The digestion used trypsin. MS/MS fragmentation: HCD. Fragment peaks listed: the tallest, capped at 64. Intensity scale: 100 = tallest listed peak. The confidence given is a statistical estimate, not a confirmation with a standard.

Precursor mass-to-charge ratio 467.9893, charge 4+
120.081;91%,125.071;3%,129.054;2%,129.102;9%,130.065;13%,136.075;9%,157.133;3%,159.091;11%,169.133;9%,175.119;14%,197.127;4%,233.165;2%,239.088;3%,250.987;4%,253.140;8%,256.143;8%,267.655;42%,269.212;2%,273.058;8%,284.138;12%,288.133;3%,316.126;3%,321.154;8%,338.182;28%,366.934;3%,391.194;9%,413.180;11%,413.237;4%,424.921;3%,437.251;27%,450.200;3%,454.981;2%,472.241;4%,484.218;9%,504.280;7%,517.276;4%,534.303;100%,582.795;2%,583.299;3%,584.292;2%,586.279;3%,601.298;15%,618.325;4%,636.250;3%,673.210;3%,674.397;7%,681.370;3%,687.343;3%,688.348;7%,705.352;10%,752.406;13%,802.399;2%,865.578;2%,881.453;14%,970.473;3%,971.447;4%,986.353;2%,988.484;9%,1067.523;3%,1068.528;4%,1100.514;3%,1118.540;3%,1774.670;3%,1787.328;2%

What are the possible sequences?
KFDLNSPWEAFPVYR [secure]

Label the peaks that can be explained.
imm. F 120.081; imm. Y 136.075; imm. W 159.091; int PV-CO 169.133; y1 175.119; int PV 197.127; int PW-CO 256.143; y4^2+ 267.655; int PW 284.138; int WE-CO 288.133; int WE 316.126; y2-NH3 321.154; y2 338.182; b3 391.194; int PWE 413.180; y3 437.251; int PWEA 484.218; b4 504.280; y4-NH3 517.276; y4 534.303; y9^2+ 582.795; y9^2+ iso1 583.299; b10-NH3^2+ 586.279; b5-NH3 601.298; b5 618.325; y5 681.370; b6-H2O 687.343; b6 705.352; y6 752.406; b7 802.399; y7 881.453; b8-H2O 970.473; b8 988.484; y8 1067.523; b9-NH3 1100.514